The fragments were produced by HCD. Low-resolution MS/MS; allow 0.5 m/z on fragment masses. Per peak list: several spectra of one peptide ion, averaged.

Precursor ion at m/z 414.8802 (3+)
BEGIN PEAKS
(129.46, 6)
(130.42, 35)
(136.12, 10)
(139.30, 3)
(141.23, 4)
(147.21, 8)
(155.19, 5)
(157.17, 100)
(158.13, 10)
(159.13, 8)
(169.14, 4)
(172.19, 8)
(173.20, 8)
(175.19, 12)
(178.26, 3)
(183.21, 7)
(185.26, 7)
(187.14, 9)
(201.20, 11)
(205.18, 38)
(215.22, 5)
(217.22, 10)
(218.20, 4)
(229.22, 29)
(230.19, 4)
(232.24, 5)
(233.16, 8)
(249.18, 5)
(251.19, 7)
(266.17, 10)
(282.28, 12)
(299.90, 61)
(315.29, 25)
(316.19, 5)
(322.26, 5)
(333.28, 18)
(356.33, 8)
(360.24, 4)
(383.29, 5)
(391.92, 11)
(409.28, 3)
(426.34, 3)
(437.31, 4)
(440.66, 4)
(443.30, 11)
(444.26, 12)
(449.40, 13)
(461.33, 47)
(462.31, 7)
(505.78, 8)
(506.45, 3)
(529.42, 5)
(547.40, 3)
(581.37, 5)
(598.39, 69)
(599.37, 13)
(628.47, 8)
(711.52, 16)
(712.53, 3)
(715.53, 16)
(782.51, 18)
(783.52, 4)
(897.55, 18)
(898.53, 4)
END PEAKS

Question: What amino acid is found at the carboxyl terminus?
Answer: Arginine, R.

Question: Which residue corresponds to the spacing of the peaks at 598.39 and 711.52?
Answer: Measured gap 113.13 versus residue mass 113.08: a match to leucine or isoleucine (L/I).

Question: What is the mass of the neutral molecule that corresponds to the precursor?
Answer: Using (m/z − 1.00728) × 3, the mass is 1241.619 Da.

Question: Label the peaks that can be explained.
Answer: 157.17 (y1-H2O); 175.19 (y1); 205.18 (a2); 232.24 (y2); 233.16 (b2); 299.90 (y5++); 315.29 (y3-H2O); 333.28 (y3); 356.33 (y6++); 391.92 (y7++ or b7++); 443.30 (b4-H2O or y4-H2O); 444.26 (y4-NH3 or b4-NH3); 449.40 (y8++); 461.33 (y4 or b4); 505.78 (y9++); 581.37 (y5-NH3); 598.39 (y5); 599.37 (y5 isotope); 711.52 (y6); 712.53 (y6 isotope); 782.51 (y7 or b7); 897.55 (y8); 898.53 (y8 isotope)

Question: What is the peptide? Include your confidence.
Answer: TMLDALHQTGR
Probability correct: 99%
Other possibilities: n/a

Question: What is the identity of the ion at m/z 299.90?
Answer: m/z 299.90 = y5++; the last 5 residues (HQTGR), charge 2+.

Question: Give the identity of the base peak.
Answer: For m/z 157.17, the assignment is y1-H2O: the last residue (R), charge 1+ after loss of water.

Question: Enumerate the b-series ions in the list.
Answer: b2.